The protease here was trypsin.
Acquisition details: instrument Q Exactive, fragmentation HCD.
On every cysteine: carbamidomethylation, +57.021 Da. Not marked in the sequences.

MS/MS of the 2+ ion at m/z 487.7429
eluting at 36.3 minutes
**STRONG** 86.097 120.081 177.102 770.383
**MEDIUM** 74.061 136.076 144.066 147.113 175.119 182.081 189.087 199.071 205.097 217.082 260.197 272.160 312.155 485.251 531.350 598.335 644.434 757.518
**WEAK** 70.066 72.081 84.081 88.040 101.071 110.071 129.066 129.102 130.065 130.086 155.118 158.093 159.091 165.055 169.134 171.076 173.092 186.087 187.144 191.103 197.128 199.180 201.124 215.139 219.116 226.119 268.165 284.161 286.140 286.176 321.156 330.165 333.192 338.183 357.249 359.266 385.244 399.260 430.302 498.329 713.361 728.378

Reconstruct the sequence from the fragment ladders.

For precursor m/z 487.7429 and charge 2+: neutral mass 973.471 Da.

Beginning at water plus a proton (19.018), read the y ions from the C-terminus:
y1 175.119: +156.101 = R
y2 338.183: +163.064 = Y
y3 485.251: +147.068 = F
y4 598.335: +113.084 = L/I
y5 713.361: +115.026 = D
y6 770.383: +57.022 = G
Whole peptide (MH+) minus the last y ion: 204.10 = a gap consistent with F + G

That gives <204.10>GDLFYR; these steps do not settle the rest. L is written for L/I.

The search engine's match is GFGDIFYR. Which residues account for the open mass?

204.10 Da is GF, whose residues add up to 204.090.
Peptide mass: 973.466 Da (calculated).

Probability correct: 99%
Explained peaks: 86.097 -> imm(L/I) | 88.040 -> imm(D) | 120.081 -> imm(F) | 136.076 -> imm(Y) | 158.093 -> y1-17 | 175.119 -> y1 | 177.102 -> a2 | 205.097 -> b2 | 286.140 -> internal-GDI | 321.156 -> y2-17 | 338.183 -> y2 | 485.251 -> y3 | 598.335 -> y4 | 713.361 -> y5 | 770.383 -> y6